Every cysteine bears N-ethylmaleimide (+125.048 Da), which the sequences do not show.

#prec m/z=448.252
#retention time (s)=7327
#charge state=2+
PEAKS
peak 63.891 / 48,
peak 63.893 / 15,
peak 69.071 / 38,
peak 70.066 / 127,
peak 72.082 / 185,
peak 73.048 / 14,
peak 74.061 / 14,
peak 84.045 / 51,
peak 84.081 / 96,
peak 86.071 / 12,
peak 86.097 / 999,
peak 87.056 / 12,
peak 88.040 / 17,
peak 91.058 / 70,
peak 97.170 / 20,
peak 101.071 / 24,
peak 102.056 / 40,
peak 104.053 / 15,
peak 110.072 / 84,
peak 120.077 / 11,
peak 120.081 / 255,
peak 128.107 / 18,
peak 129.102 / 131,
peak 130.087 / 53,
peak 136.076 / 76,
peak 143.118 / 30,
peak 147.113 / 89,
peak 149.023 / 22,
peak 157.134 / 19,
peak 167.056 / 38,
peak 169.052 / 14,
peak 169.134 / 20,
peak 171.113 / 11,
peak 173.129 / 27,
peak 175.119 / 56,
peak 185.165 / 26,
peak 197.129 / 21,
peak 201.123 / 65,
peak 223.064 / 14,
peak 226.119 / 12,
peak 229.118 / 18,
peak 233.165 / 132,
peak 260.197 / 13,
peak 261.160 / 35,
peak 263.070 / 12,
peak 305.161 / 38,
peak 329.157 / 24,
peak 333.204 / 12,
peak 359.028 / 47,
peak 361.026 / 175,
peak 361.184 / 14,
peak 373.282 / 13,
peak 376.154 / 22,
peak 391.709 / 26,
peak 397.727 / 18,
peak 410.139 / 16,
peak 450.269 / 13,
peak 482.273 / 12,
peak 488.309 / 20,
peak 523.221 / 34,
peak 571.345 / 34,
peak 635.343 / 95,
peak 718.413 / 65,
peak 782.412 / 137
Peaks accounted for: 147.113 is y1, 260.197 is y2, 373.282 is y3, 488.309 is y4, 635.343 is y5, 782.412 is y6, 391.709 is y6^2, 261.160 is b2, 523.221 is b4, 129.102 is y1-H2O, 130.087 is y1-NH3, 571.345 is y5-CH4SO, 718.413 is y6-CH4SO, 233.165 is a2, 201.123 is DL-CO internal, 229.118 is DL internal, 263.070 is M(+15.99)D internal, 376.154 is M(+15.99)DL internal, 410.139 is FM(+15.99)D internal, 84.081 is Imm-K-NH3, 86.097 is Imm-L/I, 88.040 is Imm-D, 104.053 is Imm-M, 120.081 is Imm-F
Match: IFM(+15.99)DLIK
Match confidence: 0.98
Elemental formula: C42H70N8O11S | Monoisotopic mass: 894.4885 Da | Explained intensity: 61% | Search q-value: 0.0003 | Residues whose order the peaks leave open: none

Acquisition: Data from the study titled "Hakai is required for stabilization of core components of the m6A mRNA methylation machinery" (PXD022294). In terms of species, the sample is from Drosophila melanogaster. The sample: strain: S2R+; material: cells; genotype: control knockdown (lacZ dsRNA). The protease used was trypsin. Tandem mass spectra were obtained on Q Exactive Plus by means of HCD fragmentation.